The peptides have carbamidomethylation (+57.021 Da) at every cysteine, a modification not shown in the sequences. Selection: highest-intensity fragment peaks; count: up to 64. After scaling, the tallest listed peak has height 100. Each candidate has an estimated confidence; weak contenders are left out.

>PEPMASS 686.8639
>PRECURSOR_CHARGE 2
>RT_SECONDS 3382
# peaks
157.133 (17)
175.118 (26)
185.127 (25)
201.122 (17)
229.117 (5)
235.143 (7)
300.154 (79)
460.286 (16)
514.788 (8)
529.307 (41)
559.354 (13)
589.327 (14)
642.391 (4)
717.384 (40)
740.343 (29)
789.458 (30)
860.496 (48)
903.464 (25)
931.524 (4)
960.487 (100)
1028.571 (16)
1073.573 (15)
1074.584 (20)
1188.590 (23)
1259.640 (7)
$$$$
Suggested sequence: LADLGWQEALTR
Assignment confidence: very strong
Mods: none
Monoisotopic mass: 1371.7147 Da
Precursor mass error: -1.0 ppm
Explained intensity: 68%
Backbone bonds with an ion: 9 of 11
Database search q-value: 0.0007
Measured neutral mass: 1371.713 Da
Marked peaks: 175.118 is y1, 460.286 is y4, 589.327 is y5, 717.384 is y6, 903.464 is y7, 960.487 is y8, 1073.573 is y9, 1188.590 is y10, 1259.640 is y11, 185.127 is b2, 300.154 is b3, 157.133 is a2, 201.122 is internal-DL-CO, 229.117 is internal-DL, 1074.584 is y9 isotope

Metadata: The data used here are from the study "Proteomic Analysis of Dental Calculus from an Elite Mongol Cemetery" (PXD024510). Sample details: organism: Homo sapiens; material: dental calculus (archaeological); extract: SP3 protein extraction, trypsin digest. Peptides were generated by digestion with trypsin. Recorded on Q Exactive.